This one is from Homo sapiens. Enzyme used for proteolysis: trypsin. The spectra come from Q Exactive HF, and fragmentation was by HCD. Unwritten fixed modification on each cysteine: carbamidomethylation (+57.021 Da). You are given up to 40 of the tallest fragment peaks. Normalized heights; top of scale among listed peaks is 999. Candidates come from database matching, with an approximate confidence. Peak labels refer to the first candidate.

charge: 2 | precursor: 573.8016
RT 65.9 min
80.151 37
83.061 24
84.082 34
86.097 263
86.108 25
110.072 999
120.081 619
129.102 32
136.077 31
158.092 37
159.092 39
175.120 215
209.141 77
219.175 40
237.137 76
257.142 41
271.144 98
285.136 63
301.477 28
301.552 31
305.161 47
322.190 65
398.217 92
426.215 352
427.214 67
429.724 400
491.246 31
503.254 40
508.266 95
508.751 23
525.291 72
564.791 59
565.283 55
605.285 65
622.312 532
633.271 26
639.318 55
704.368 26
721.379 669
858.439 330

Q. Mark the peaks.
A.
175.120 y1
322.190 y2
508.266 y3
622.312 y4
721.379 y5
858.439 y6
429.724 y6 2+
503.254 y7 2+
426.215 b3
525.291 b4
639.318 b5
158.092 y1-NH3
305.161 y2-NH3
491.246 y3-NH3
605.285 y4-NH3
271.144 b2-H2O
398.217 a3
564.791 parent-H2O 2+
565.283 parent-NH3 2+
209.141 internal-HV-CO
237.137 internal-HV
257.142 internal-FH-CO
285.136 internal-FH
86.097 immonium L/I
110.072 immonium H
120.081 immonium F
159.092 immonium W

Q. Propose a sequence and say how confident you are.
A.
* [Formyl]-IFHVNWFR: 0.90

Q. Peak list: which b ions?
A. b3, b4 and b5.

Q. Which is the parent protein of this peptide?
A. Phosphoenolpyruvate carboxykinase, cytosolic [GTP] (PCK1, P35558), residues 511 to 518; number of other genes with the same peptide: 1.

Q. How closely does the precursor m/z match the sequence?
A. Theoretical m/z = 573.7958, thus error = +10.1 ppm.